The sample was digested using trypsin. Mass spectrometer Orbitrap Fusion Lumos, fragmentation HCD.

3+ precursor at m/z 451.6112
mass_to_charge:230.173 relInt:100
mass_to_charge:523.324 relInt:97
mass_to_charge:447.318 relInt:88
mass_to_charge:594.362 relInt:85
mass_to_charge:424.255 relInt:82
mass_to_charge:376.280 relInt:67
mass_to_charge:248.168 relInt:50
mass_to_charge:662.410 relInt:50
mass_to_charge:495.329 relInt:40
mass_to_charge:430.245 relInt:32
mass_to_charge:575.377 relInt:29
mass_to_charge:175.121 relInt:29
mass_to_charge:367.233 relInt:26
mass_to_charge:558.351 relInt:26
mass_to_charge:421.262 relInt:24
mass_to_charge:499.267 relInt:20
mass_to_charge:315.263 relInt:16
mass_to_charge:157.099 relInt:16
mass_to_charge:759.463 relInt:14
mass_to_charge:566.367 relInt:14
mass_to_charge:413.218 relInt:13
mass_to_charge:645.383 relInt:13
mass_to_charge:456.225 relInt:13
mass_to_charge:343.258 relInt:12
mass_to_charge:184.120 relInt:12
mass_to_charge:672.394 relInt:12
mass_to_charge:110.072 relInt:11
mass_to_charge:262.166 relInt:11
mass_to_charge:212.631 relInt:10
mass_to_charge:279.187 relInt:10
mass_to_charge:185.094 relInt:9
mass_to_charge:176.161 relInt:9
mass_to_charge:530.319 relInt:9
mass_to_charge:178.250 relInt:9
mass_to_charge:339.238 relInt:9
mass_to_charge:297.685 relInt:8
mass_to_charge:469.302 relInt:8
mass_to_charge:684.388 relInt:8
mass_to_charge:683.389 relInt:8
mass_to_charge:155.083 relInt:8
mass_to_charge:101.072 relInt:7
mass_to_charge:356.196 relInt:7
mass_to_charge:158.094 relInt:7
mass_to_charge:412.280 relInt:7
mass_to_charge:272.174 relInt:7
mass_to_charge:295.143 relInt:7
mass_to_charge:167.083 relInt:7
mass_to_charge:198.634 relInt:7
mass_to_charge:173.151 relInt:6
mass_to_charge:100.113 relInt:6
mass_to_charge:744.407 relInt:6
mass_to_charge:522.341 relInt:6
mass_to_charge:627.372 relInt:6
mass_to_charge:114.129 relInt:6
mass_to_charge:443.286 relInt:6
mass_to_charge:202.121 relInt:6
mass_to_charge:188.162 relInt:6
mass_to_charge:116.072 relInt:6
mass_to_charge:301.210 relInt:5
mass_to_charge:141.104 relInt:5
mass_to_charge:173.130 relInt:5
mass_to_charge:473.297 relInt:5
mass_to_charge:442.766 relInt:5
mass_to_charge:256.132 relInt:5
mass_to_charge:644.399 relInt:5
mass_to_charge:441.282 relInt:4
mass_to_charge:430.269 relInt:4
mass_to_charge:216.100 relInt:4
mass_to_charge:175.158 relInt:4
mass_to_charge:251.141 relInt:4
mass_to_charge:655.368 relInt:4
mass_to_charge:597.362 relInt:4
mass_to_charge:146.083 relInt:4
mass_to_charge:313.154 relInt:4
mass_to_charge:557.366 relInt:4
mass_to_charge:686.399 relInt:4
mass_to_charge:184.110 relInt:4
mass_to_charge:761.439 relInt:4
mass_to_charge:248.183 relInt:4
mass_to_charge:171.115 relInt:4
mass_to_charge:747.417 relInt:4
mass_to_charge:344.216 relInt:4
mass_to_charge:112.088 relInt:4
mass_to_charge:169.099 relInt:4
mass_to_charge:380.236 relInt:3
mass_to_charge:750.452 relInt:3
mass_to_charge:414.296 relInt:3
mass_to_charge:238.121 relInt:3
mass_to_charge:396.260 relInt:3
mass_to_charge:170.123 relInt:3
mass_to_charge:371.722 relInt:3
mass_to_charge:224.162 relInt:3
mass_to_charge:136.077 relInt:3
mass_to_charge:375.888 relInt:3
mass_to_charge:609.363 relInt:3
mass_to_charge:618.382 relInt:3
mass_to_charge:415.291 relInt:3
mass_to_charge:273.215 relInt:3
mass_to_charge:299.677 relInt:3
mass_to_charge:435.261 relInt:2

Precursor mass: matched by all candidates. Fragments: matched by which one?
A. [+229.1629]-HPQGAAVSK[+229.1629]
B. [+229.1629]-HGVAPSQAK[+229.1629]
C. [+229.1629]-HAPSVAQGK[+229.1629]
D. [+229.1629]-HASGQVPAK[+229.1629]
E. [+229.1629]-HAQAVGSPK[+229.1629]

Option B. Matched b and y ions by option: 3 for A, 15 for B, 3 for C, 5 for D and 3 for E.

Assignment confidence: confident
Identified fragments: imm(Q) (101.072) | imm(H) (110.072) | internal AP-28 (141.104) | internal GV (157.099) | internal PS-18 (167.083) | internal AP (169.099) | internal VA (171.115) | b1^2+ (184.120) | internal PS (185.094) | b2^2+ (212.631) | internal SQ (216.100) | y2^2+ (224.162) | cleaved tag (230.173) | internal APS-18 (238.121) | internal APS (256.132) | b3^2+ (262.166) | internal PSQ-18 (295.143) | b4^2+ (297.685) | internal PSQ (313.154) | a1 (339.238) | b1 (367.233) | y5-17^2+ (371.722) | y1 (376.280) | y5^2+ (380.236) | a2 (396.260) | b2 (424.255) | y2 (447.318) | a3 (495.329) | b3 (523.324) | y3-18 (557.366) | y3-17 (558.351) | a4 (566.367) | y3 (575.377) | b4 (594.362) | y4-18 (644.399) | y4-17 (645.383) | y4 (662.410) | y5 (759.463)